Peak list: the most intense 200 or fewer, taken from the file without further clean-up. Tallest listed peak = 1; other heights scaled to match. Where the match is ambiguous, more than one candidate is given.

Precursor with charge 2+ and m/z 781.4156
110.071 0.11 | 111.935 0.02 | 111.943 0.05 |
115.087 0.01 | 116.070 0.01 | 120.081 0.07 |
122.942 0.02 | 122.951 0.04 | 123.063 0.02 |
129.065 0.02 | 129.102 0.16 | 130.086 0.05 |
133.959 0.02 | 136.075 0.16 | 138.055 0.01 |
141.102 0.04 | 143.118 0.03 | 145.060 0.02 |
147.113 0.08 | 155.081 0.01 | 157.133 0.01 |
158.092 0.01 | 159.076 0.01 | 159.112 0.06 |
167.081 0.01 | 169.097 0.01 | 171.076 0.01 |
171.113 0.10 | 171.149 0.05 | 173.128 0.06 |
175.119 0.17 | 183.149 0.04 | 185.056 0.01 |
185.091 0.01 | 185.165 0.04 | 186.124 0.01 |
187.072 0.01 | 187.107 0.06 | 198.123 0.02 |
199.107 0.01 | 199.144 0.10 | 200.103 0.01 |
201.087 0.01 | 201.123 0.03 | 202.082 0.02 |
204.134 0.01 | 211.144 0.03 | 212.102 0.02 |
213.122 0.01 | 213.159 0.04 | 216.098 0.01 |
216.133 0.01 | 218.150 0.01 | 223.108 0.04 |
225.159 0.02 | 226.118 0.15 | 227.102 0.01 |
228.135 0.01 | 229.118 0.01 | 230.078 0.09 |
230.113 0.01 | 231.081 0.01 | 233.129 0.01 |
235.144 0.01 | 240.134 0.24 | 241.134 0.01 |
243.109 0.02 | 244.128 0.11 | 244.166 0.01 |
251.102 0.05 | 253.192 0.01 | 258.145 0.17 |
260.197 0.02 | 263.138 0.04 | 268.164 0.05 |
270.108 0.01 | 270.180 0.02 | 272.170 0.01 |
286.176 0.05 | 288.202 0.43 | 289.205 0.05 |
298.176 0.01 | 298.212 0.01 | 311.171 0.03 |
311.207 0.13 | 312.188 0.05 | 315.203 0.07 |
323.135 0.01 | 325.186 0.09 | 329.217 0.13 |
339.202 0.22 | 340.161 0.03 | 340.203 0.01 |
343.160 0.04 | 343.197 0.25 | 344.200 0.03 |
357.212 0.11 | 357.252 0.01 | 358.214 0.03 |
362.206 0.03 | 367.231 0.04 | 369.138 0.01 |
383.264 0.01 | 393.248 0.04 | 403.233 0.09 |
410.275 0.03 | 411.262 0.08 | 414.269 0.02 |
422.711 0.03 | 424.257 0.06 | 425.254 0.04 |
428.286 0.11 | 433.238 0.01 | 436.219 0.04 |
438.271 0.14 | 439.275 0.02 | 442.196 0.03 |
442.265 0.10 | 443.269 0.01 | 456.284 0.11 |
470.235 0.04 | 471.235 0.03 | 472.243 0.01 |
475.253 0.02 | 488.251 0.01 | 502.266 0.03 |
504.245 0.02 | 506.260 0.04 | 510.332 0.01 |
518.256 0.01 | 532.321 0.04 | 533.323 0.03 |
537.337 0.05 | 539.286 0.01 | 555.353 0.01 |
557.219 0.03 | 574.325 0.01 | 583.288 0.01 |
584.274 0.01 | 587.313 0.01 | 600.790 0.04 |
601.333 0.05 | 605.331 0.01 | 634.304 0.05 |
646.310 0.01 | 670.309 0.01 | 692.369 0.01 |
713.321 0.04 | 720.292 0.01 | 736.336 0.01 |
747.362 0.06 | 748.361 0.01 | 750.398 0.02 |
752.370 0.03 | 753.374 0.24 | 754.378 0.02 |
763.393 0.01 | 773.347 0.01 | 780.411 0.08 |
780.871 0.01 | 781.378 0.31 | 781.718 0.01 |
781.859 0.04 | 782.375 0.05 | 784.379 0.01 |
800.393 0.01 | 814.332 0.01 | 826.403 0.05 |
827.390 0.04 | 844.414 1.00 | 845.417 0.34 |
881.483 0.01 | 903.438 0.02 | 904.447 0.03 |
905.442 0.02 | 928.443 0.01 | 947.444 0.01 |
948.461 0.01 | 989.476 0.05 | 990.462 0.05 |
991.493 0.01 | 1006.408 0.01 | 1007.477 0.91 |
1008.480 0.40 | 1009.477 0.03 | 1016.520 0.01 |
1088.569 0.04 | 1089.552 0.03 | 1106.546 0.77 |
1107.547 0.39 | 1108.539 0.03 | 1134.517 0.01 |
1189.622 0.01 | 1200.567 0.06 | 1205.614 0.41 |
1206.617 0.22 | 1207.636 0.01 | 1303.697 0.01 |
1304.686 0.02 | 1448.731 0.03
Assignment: IGSVVVYPTQDDLR
Confidence: confident
Alternative assignments: none
Modifications: none; Calculated monoisotopic mass: 1560.8148 Da; Precursor error: +1.2 ppm; Bonds covered: 13 of 13; Source protein: Transmembrane protein 132B (Tmem132b, F7BAB2); Residues: 262-275; Protein's organism: Mus musculus; Observed mass: 1560.817 Da; Order not fixed by the main ion series: none
Peaks accounted for: 136.075 is Imm-Y, 143.118 is a2, 145.060 is internal GS, 158.092 is y1-NH3, 159.112 is internal SV-CO, 169.097 is internal SV-H2O, 171.113 is b2, 171.149 is internal VV-CO, 175.119 is y1, 187.107 is internal SV, 199.107 is internal PT, 199.144 is internal VV, 201.123 is internal DL-CO, 212.102 is internal TQ-H2O, 226.118 is internal GSV-H2O, 229.118 is internal DL, 230.113 is internal TQ, 235.144 is internal VY-CO, 240.134 is b3-H2O, 241.134 is b3-H2O M+1, 244.128 is internal GSV, 258.145 is b3, 263.138 is internal VY, 268.164 is internal SVV-H2O, 286.176 is internal SVV, 288.202 is y2, 289.205 is y2 M+1, 298.212 is internal VVV, 329.217 is a4, 339.202 is b4-H2O, 340.203 is b4-H2O M+1, 343.197 is internal GSVV, 344.200 is internal GSVV M+1, 357.212 is b4, 358.214 is b4 M+1, 362.206 is internal VVY, 403.233 is y3, 422.711 is y7^2, 428.286 is a5, 438.271 is b5-H2O, 439.275 is b5-H2O M+1, 442.196 is internal PTQD, 456.284 is b5, 504.245 is y8^2, 518.256 is y4, 537.337 is b6-H2O, 555.353 is b6, 557.219 is internal PTQDD, 646.310 is y5, 747.362 is y6, 748.361 is y6 M+1, 826.403 is y7-H2O, 827.390 is y7-NH3, 844.414 is y7, 845.417 is y7 M+1, 989.476 is y8-H2O, 1007.477 is y8, 1008.480 is y8 M+1, 1009.477 is y8 M+2, 1106.546 is y9, 1107.547 is y9 M+1, 1205.614 is y10, 1206.617 is y10 M+1, 1304.686 is y11, 1448.731 is y13

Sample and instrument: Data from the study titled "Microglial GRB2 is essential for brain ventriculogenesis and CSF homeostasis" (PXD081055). Sampled organism(s): Mus musculus. The sample: material: whole brain; genotype: microglia-specific Grb2 knockout (Cx3cr1-Cre Grb2 fl/fl); health: hydrocephalus. Enzyme used for proteolysis: trypsin. Instrument and fragmentation method: Q Exactive Plus, HCD.